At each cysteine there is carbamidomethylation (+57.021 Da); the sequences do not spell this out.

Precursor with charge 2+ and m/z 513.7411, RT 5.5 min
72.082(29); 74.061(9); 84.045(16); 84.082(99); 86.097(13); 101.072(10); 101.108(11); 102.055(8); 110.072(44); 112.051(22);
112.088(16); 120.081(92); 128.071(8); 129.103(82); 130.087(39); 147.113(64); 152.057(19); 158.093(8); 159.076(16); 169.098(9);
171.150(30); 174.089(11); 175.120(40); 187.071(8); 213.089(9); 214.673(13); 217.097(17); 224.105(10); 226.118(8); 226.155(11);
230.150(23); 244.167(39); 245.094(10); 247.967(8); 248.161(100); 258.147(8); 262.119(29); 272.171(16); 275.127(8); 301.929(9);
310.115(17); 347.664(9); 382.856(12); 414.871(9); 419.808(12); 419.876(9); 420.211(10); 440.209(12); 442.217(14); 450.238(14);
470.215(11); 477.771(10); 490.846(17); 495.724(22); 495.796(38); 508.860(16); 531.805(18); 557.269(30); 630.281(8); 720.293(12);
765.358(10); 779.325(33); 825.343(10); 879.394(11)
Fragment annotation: y1 +K at 147.113, y2 +T at 248.161, y4 +GD at 420.211, y5 +H at 557.269, y6 2+ +H at 347.664, y7 +A at 765.358, y8 +N at 879.394, y8 2+ at 440.209, b2 +FN at 262.119, b4 +AH at 470.215, b7 +HGD at 779.325, y1-H2O at 129.103, y1-NH3 at 130.087, y2-H2O at 230.150, b2-NH3 at 245.094, a4 at 442.217, int HGD at 310.115, imm(T) at 74.061, imm(K-NH3) at 84.082, imm(K) at 101.108, imm(H) at 110.072, imm(F) at 120.081
Likeliest peptide: FNAHHGDTK 0.99
Elemental formula: C44H63N15O14
Calculated mass: 1025.4679 Da
Error: -0.2 ppm
Bond coverage: 7 of 8
Species: Homo sapiens
Observed mass: 1025.468 Da
Order not fixed by the main ion series: G6-D7

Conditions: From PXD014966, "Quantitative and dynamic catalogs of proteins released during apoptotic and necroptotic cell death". This one is from Homo sapiens. Conditions of this sample: time: 1 h; method: label-free. The digest was prepared with trypsin. Precursors were fragmented using HCD.